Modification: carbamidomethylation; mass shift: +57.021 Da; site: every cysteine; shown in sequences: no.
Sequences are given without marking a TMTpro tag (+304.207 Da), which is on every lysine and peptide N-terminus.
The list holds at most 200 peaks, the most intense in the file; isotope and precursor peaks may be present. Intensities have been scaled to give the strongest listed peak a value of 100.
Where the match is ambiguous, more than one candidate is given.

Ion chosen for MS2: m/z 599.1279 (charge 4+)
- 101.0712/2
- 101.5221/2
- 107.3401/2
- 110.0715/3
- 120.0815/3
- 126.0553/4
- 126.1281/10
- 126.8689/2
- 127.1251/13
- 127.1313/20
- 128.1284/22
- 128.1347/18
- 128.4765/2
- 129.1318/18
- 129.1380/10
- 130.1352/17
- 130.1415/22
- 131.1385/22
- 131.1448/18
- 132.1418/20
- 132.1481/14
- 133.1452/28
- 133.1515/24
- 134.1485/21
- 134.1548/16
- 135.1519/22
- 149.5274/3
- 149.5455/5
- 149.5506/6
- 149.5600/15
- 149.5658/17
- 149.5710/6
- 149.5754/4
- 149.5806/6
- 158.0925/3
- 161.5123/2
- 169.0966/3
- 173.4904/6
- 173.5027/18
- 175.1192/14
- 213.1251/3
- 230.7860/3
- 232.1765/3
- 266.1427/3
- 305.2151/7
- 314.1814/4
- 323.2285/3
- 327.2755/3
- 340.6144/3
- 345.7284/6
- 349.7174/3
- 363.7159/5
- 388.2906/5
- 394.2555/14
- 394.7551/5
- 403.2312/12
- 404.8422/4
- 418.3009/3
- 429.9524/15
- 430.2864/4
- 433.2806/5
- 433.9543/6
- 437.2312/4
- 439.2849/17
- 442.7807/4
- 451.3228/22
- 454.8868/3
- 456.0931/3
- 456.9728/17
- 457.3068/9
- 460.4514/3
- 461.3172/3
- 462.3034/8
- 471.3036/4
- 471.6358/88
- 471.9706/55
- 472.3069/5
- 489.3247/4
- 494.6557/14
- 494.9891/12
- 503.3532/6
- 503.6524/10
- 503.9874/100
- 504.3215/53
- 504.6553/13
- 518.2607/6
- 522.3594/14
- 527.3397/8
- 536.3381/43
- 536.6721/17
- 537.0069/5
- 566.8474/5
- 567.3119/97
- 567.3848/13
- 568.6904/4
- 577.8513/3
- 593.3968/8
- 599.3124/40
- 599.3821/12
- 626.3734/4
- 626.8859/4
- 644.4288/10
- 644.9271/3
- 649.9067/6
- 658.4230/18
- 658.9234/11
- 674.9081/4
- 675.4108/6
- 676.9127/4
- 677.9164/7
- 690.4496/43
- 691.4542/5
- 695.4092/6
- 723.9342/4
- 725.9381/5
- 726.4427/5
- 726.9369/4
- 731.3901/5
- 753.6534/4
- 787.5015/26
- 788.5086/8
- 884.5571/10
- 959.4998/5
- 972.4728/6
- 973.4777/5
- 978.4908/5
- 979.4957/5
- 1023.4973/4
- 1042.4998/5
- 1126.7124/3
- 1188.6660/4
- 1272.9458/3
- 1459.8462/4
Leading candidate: RPEKPVPPPPPAAK (confidence 0.99)
Modified residues: only the fixed ones
Molecular formula: C93[13C]21H188N22[15N]6O26
Explained intensity: 61%
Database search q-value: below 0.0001
Species: Mus musculus
Fragment matches: reporter ion (126.1281), reporter ion (127.1251), reporter ion (127.1313), reporter ion (128.1284), reporter ion (128.1347), reporter ion (129.1318), reporter ion (129.1380), reporter ion (130.1352), reporter ion (130.1415), reporter ion (131.1385), reporter ion (131.1448), reporter ion (132.1418), reporter ion (132.1481), reporter ion (133.1452), reporter ion (133.1515), reporter ion (134.1485), reporter ion (134.1548), reporter ion (135.1519), int PA (169.0966), whole tag (305.2151), y4++ (345.7284), y5++ (394.2555), y5++ M+1 (394.7551), b6+++ (439.2849), y6++ (442.7807), y1 (451.3228), b1 (461.3172), b7+++ (471.6358), b7+++ M+1 (471.9706), b7+++ M+2 (472.3069), b8+++ (503.9874), b8+++ M+1 (504.3215), b8+++ M+2 (504.6553), y2 (522.3594), b9+++ (536.3381), b9+++ M+1 (536.6721), b9+++ M+2 (537.0069), b10+++ (568.6904), y3 (593.3968), b6-NH3++ (649.9067), b6++ (658.4230), b6++ M+1 (658.9234), y4 (690.4496), y4 M+1 (691.4542), y5 (787.5015), y5 M+1 (788.5086), y6 (884.5571)

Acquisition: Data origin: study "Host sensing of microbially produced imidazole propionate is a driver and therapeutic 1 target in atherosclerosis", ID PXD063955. Derived from Mus musculus. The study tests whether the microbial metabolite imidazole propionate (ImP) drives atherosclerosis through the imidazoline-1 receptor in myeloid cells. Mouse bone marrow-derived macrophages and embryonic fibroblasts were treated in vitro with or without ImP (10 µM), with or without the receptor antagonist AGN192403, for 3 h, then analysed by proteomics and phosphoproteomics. The protein sample was treated with trypsin for digestion. Precursors were fragmented using HCD; instrument: Orbitrap Fusion.